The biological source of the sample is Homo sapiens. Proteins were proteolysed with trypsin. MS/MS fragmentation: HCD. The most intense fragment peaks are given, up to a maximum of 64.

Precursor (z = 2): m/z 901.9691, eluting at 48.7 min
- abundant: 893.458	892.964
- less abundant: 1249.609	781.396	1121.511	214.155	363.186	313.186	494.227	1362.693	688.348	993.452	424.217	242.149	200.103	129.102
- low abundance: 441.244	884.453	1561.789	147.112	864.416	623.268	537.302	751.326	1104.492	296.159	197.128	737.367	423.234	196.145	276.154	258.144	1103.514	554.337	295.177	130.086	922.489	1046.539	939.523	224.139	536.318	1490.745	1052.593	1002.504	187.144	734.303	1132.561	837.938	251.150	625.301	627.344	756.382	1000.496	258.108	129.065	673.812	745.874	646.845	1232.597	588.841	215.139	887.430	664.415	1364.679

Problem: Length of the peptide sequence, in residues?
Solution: Its length is 15 residues.

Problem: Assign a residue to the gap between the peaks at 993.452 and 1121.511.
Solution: Taking the difference yields 128.059, in agreement with glutamine (Q), residue mass 128.059.

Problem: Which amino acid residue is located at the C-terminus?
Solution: Lysine, i.e. K.

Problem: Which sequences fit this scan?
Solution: QIAQLKQELQEMSEK 99%

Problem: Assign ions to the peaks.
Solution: 129.102 [y1-H2O] | 130.086 [y1-NH3] | 147.112 [y1] | 200.103 [int AQ] | 214.155 [a2] | 224.139 [b2-H2O] | 242.149 [b2] | 258.108 [int QE] | 258.144 [y2-H2O] | 276.154 [y2] | 295.177 [b3-H2O] | 296.159 [b3-NH3] | 313.186 [b3] | 363.186 [y3] | 423.234 [b4-H2O] | 424.217 [b4-NH3] | 441.244 [b4] | 494.227 [y4] | 536.318 [b5-H2O] | 537.302 [b5-NH3] | 623.268 [y5] | 625.301 [y10 2+] | 646.845 [b11-NH3 2+] | 664.415 [b6-H2O] | 734.303 [y6-NH3] | 737.367 [y12-NH3 2+] | 745.874 [y12 2+] | 751.326 [y6] | 781.396 [y13 2+] | 837.938 [y14 2+] | 864.416 [y7] | 892.964 [parent-H2O 2+] | 893.458 [parent-NH3 2+] | 922.489 [b8-NH3] | 939.523 [b8] | 993.452 [y8] | 1104.492 [y9-NH3] | 1121.511 [y9] | 1249.609 [y10] | 1362.693 [y11] | 1490.745 [y12] | 1561.789 [y13]